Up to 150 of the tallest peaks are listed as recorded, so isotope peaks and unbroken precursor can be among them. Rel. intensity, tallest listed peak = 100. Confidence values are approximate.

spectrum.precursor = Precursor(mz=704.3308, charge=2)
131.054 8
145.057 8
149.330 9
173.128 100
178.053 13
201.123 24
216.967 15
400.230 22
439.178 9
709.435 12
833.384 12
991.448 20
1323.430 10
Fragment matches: 173.13 = a2+; 201.12 = b2+; 400.23 = y3+; 991.45 = y9+; 833.38 = y7+
Sequence: SIDTGTAM(+15.99)TNPQR
Certainty: 90%
Modifications: oxidation on M8 | Elemental formula: C55H94N18O23S | Precursor mass error: +0.7 ppm | Bond coverage: 4 of 12 | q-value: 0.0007 | From protein: Uncharacterized protein YieL (yieL, P31471) | Protein's organism: Escherichia coli | Neutral mass: 1406.647 Da | Residues the ladder does not order: S1-I2, D3-T4, G5-T6, A7-N10, P11-R13

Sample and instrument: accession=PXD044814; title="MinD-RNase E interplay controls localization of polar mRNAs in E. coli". The sample originates from Escherichia coli. The study asks which proteins localize E. coli mRNAs to the cell poles. Polar transcripts tagged with MS2 binding sites, or an untagged binding-site control, were expressed in a minicell-producing strain. Proteins bound to MS2-GFP were pulled down from purified minicells with anti-GFP and identified by LC-MS/MS. Sample details: strain: chi1488 (minicell-producing); material: minicells (cell poles); extract: anti-GFP pull-down of MS2-GFP-bound RNA, on-bead tryptic digest. The protease here was trypsin. The mass spectrometer used for acquisition was Q Exactive Plus. Fragments with a clear isotope pattern were recalculated as singly charged ions.